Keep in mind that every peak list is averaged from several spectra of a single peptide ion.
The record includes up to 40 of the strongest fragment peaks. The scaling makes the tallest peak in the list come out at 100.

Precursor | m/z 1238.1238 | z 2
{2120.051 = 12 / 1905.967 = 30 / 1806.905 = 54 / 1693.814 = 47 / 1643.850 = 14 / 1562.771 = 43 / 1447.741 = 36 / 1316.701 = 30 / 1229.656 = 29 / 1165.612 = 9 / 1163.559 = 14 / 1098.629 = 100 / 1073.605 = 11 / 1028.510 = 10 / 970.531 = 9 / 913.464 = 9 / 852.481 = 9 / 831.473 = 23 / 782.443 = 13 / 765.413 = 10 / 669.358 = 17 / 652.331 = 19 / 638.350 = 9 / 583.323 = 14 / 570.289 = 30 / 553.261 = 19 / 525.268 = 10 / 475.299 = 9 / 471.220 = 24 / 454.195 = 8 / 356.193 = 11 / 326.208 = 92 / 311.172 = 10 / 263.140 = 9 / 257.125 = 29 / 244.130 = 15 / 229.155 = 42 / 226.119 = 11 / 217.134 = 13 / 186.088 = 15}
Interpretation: ANAVDVVLMDMSMPGIGGLEATRK - 0.99
Modifications: none
Monoisotopic mass: 2474.2331 Da
Matched intensity: 67%
Residues the ladder does not order: A1-N2, P14-I16, G17-E20, A21-K24
Annotation:
- b2, 186.088
- b3, 257.125
- b4, 356.193
- b5-17, 454.195
- b5, 471.220
- y4, 475.299
- b6-17, 553.261
- b6, 570.289
- b7-17, 652.331
- b7, 669.358
- b8-17, 765.413
- b8, 782.443
- y8, 831.473
- b10, 1028.510
- y11, 1098.629
- y12, 1229.656
- y13, 1316.701
- y14, 1447.741
- y15, 1562.771
- y16, 1693.814
- y17, 1806.905
- y18, 1905.967
- y20, 2120.051

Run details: The sample was taken from Escherichia coli. Precursors were fragmented using HCD.